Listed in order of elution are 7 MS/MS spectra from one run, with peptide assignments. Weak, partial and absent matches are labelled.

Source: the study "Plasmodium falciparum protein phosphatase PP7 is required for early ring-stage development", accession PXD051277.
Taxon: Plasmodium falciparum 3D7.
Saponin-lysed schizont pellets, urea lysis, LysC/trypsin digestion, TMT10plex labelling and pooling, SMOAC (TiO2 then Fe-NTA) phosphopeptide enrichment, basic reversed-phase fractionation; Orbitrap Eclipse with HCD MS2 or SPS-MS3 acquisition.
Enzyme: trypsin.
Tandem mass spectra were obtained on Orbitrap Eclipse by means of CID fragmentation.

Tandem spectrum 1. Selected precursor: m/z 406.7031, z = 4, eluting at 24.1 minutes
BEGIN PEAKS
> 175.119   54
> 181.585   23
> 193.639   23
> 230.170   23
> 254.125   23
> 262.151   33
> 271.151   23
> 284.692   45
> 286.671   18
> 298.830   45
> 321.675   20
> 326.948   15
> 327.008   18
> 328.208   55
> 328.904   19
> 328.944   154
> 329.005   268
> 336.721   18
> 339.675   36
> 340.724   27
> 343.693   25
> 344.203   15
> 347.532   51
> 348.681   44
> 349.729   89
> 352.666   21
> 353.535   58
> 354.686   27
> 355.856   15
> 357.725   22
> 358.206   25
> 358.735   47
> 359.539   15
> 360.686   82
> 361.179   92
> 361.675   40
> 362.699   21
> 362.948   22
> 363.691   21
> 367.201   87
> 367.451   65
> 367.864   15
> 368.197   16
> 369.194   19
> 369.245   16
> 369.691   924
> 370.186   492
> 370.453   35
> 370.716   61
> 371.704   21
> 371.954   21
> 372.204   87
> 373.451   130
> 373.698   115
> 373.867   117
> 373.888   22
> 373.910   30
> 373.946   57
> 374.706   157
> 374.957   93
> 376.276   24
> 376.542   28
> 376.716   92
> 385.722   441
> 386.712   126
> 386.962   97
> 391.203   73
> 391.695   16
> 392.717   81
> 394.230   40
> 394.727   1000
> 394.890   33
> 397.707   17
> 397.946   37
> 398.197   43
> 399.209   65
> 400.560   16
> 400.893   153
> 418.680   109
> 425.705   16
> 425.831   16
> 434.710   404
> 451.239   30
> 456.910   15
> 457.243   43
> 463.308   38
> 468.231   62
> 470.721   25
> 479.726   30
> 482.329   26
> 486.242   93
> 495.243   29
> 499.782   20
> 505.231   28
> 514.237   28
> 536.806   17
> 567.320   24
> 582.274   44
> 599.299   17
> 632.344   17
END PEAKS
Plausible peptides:
  (+229.16)-RLSSDNRS(+79.97)HSR	low
  (+229.16)-RLS(+79.97)SDNRSHSR	very low
  (+229.16)-RLSS(+79.97)DNRSHSR	very low
The fragments leave the site open.
Annotated peaks for the leading candidate:
394.73 → b5^2+
369.69 → y6-H3PO4^2+
385.72 → b5-H2O^2+
418.68 → y6^2+
399.21 → y3
468.23 → y4-H3PO4
353.54 → b7^3+
328.21 → b4-H2O^2+
175.12 → y1
284.69 → b3-H2O^2+
262.15 → y2
514.24 → y9-H3PO4^2+
482.33 → b2-NH3
470.72 → y8-H3PO4^2+
230.17 → tag ion
193.64 → b1^2+

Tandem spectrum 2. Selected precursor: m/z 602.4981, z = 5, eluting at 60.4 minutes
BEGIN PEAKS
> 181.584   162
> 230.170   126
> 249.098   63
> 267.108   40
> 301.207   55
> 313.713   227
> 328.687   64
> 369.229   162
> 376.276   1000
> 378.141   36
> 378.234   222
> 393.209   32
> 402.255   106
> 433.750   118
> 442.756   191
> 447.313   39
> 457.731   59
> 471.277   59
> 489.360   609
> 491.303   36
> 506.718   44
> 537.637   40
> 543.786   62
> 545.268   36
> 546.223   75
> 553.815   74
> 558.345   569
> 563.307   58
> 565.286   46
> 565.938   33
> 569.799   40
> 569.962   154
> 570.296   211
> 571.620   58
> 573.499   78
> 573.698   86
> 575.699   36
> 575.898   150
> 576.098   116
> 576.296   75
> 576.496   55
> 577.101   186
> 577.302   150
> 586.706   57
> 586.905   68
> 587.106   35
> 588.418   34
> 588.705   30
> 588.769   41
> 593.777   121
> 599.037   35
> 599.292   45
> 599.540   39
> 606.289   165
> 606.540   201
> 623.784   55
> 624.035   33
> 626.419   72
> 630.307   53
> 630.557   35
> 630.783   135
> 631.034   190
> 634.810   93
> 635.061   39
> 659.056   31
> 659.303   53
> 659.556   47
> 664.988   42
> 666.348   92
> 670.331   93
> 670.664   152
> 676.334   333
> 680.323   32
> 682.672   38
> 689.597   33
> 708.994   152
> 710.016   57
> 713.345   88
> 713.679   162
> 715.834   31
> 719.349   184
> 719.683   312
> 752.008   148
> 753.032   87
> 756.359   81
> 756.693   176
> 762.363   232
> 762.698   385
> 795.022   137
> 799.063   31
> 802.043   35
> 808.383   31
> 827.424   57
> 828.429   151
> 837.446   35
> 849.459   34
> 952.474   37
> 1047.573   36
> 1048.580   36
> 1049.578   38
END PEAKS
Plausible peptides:
  (+229.16)-RNSS(+79.97)EEYRIHNNISDEEHIK(+229.16)	low
  (+229.16)-RNS(+79.97)SEEYRIHNNISDEEHIK(+229.16)	very low
The fragments leave the site open.
Annotated peaks for the leading candidate:
376.28 → y1
489.36 → y2
313.71 → y3^2+
378.23 → y4^2+
442.76 → y5^2+
369.23 → y4-H2O^2+
708.99 → b15^3+
752.01 → b16^3+
795.02 → b17^3+
230.17 → tag ion
433.75 → y5-H2O^2+
666.35 → y14^3+
626.42 → y3
328.69 → b4-H3PO4^2+
543.79 → y7^2+
457.73 → b6-H3PO4^2+
506.72 → b6^2+
393.21 → b5-H3PO4^2+

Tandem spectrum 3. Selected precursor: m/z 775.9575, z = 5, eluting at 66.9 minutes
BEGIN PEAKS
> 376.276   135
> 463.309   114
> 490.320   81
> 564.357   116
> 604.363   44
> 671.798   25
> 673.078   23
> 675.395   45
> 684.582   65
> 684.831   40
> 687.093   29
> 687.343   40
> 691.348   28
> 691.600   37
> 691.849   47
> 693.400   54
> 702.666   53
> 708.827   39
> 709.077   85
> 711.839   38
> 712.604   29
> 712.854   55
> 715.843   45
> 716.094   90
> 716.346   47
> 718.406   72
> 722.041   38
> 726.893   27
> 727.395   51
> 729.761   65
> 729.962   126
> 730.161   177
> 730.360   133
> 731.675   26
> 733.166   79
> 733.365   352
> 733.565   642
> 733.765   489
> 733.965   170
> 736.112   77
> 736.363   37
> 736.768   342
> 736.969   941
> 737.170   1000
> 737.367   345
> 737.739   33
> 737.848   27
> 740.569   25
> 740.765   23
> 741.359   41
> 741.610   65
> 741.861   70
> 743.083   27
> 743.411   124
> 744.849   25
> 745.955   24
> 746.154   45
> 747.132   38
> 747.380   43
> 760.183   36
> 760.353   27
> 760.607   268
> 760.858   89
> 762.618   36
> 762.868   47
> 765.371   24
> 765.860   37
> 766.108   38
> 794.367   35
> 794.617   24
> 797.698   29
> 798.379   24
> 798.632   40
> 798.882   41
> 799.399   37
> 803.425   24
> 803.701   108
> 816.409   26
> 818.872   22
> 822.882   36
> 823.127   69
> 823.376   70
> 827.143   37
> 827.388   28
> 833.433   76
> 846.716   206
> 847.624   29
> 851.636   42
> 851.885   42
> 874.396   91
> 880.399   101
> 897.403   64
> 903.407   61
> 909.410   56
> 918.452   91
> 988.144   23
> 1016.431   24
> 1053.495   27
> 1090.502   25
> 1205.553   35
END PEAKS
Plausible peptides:
  (+229.16)-INYNS(+79.97)DGDHDVVQHK(+229.16)YS(+79.97)SHDIDNNNK(+229.16)	low
  (+229.16)-INYNS(+79.97)DGDHDVVQHK(+229.16)YSS(+79.97)HDIDNNNK(+229.16)	low
The fragments leave the site open.
Annotated peaks for the leading candidate:
376.28 → y1
918.45 → b6-H3PO4
490.32 → y2
833.43 → y5
718.41 → y4
604.36 → y3
816.41 → y5-NH3
671.80 → b10-H3PO4^2+
1090.50 → b8-H3PO4
1016.43 → b6
803.43 → b5-H3PO4

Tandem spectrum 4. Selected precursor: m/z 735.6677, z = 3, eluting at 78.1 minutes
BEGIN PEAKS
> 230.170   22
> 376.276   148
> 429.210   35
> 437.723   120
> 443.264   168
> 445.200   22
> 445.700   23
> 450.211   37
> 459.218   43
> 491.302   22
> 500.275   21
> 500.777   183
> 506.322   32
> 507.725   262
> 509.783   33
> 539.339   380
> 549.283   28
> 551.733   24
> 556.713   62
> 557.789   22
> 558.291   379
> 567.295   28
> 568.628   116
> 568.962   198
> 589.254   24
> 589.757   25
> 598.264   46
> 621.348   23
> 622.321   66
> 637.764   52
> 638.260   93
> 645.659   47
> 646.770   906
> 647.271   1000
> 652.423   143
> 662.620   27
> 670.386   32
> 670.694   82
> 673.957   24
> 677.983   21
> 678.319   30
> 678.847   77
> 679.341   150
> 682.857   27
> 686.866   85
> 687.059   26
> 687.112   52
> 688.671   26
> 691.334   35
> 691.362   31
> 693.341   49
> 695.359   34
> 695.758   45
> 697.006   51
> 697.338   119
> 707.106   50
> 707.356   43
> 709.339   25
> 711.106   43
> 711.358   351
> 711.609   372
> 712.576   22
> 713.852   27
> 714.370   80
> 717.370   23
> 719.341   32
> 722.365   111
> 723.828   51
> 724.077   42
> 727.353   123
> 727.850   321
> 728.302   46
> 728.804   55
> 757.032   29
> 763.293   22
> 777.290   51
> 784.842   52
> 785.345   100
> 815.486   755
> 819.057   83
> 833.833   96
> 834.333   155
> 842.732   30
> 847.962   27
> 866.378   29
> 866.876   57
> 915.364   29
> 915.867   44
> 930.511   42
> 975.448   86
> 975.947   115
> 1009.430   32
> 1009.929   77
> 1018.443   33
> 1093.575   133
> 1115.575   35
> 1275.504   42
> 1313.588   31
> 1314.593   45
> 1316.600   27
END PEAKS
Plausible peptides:
  (+42.01)-MTENRS(+79.97)RDYDYLYK(+229.16)	low
  (+42.01)-MT(+79.97)ENRSRDYDYLYK(+229.16)	very low
The fragments leave the site open.
Annotated peaks for the leading candidate:
647.27 → b10-H3PO4^2+ iso1
646.77 → b10-H3PO4^2+
815.49 → y4
539.34 → y2
507.73 → b8-H3PO4^2+
834.33 → b12^2+ iso1
376.28 → y1
652.42 → y3
1093.58 → y6
833.83 → b12^2+
556.71 → b8^2+
866.88 → b13-H3PO4^2+ iso1
728.80 → b11-H3PO4^2+ iso1
784.84 → b12-H3PO4^2+
777.29 → b11^2+
728.30 → b11-H3PO4^2+
695.76 → b10^2+
915.87 → b13^2+ iso1
930.51 → y5
450.21 → b7-H3PO4^2+
678.32 → y13^3+ iso1
915.36 → b13^2+
866.38 → b13-H3PO4^2+
682.86 → y8^2+
589.76 → b9-H3PO4^2+ iso1
589.25 → b9-H3PO4^2+
717.37 → y9-H3PO4^2+
230.17 → tag ion
677.98 → y13^3+

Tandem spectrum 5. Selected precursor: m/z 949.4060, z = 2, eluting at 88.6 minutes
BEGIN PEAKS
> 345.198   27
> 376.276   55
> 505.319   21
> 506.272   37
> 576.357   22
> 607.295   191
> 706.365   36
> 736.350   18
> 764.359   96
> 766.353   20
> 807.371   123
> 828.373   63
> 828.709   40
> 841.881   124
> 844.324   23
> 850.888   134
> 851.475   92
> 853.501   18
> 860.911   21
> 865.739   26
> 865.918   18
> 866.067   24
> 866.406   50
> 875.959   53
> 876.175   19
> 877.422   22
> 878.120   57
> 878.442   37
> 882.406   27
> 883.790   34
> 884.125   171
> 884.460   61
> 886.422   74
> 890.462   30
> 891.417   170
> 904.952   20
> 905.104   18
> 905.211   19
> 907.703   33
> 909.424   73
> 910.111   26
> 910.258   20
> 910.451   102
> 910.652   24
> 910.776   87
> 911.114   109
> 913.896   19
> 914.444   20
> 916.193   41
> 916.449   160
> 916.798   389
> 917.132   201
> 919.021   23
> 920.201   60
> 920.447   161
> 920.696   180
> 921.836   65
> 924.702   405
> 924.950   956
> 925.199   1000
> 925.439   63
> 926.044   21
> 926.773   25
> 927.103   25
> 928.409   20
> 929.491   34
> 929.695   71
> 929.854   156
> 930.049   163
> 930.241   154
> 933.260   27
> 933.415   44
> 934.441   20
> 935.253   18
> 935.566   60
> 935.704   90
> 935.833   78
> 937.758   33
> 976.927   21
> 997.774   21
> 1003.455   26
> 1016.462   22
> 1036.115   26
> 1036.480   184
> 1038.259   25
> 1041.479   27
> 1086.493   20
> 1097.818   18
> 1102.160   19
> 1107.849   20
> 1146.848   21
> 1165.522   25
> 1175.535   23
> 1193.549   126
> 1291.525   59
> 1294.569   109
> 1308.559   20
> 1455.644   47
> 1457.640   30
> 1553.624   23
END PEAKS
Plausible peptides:
  (+229.16)-DFDVTNDEEYRS(+79.97)V	high
Molecular formula: C75[13C]4H118N18[15N]O33P; Cleavages seen: 8 of 12; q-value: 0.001
Annotated peaks:
607.30 → b3
1036.48 → b7
1193.55 → y10-H3PO4
841.88 → b12-H3PO4^2+
807.37 → b11^2+
1294.57 → b9
764.36 → y6-H3PO4
1291.53 → y10
1455.64 → y12-H3PO4
506.27 → y4-H3PO4
706.37 → b4
1457.64 → b10
345.20 → b1
1165.52 → b8
844.32 → y6-H2O
1553.62 → y12

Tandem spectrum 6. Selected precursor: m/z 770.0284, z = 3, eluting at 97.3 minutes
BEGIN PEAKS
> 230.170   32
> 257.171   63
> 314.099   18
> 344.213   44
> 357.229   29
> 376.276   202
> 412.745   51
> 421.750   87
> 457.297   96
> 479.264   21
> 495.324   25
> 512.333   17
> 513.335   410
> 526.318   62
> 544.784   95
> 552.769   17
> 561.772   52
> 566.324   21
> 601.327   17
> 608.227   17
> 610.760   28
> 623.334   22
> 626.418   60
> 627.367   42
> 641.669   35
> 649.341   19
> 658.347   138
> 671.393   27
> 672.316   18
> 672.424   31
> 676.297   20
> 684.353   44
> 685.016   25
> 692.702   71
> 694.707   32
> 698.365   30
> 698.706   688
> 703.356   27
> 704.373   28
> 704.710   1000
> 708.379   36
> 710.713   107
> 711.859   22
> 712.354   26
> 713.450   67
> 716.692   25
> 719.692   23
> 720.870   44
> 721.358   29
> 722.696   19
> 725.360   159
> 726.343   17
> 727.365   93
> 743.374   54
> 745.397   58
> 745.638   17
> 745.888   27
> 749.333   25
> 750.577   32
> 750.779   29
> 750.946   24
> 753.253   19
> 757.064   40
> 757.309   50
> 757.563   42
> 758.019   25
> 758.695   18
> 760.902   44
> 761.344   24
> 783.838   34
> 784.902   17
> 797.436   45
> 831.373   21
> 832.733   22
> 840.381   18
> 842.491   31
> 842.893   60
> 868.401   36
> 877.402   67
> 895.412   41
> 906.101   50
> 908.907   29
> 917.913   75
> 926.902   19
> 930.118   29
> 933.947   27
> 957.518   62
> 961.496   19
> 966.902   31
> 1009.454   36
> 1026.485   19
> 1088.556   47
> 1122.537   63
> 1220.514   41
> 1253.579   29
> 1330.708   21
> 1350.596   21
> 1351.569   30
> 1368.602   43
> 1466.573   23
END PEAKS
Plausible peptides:
  (+229.16)-NLS(+79.97)TS(+79.97)TNIMDESIHK(+229.16)	low
  (+229.16)-NLS(+79.97)TST(+79.97)NIMDESIHK(+229.16)	low
The fragments leave the site open.
Annotated peaks for the leading candidate:
513.34 → y2
376.28 → y1
658.35 → y9^2+
457.30 → b2
544.78 → y7^2+
421.75 → y5^2+
917.91 → b14-H3PO4^2+
877.40 → y13-H3PO4^2+
713.45 → y4
1122.54 → b8-H3PO4
257.17 → y2^2+
526.32 → b3-H3PO4
957.52 → y6
842.89 → y12^2+
626.42 → y3
412.75 → y5-H2O^2+
1088.56 → y7
344.21 → b1
1368.60 → b10-H3PO4
627.37 → b4-H3PO4
895.41 → b6-H3PO4
1220.51 → b8
1009.45 → b7-H3PO4
230.17 → tag ion
966.90 → b14^2+
842.49 → y5
1253.58 → b9-H3PO4
357.23 → y4^2+
933.95 → y14-H3PO4^2+
495.32 → y2-H2O
1466.57 → b10
479.26 → y6^2+
649.34 → y9-H2O^2+
601.33 → y8^2+

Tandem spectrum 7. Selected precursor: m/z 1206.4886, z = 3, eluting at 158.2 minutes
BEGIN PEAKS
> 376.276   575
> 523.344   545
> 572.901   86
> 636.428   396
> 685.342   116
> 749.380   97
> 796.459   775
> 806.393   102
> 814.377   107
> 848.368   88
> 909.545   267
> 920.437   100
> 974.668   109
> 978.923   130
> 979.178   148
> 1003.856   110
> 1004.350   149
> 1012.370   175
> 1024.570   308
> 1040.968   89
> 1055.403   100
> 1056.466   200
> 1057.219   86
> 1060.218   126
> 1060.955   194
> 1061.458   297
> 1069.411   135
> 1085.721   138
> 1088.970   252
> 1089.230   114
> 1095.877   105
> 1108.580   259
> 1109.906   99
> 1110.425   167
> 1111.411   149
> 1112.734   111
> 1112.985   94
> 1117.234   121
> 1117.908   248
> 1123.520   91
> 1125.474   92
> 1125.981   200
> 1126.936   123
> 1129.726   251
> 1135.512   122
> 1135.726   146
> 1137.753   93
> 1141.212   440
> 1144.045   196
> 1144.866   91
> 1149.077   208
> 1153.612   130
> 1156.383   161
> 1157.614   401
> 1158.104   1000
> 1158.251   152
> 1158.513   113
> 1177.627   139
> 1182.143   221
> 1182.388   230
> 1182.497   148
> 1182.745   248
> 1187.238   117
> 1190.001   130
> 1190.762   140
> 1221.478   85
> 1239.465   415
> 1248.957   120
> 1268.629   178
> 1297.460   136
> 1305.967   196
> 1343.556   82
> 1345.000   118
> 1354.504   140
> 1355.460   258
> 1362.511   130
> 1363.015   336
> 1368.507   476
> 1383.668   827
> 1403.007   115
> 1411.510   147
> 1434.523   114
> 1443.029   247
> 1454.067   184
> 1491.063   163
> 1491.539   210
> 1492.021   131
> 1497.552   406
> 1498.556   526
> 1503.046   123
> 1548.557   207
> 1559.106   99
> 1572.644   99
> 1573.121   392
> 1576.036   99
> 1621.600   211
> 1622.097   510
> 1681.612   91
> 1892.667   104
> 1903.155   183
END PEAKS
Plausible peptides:
  (+229.16)-Y(+79.97)YEETDEEES(+79.97)NNNDIDDEDLC(+57.02)LFK(+229.16)	medium
  (+229.16)-YYEET(+79.97)DEEES(+79.97)NNNDIDDEDLC(+57.02)LFK(+229.16)	very low
The fragments leave the site open.
Annotated peaks for the leading candidate:
1383.67 → y9
796.46 → y4
376.28 → y1
523.34 → y2
1498.56 → b9 iso1
1368.51 → b8
1239.47 → b7
1497.55 → b9
636.43 → y3
1573.12 → y23^2+
1024.57 → y6
1061.46 → y15^2+ iso1
909.55 → y5
1125.98 → y16^2+ iso1
1060.96 → y15^2+
1268.63 → y8
1110.43 → b6
1153.61 → y7
1190.00 → y17^2+
806.39 → y11^2+
920.44 → y13^2+
1125.47 → y16^2+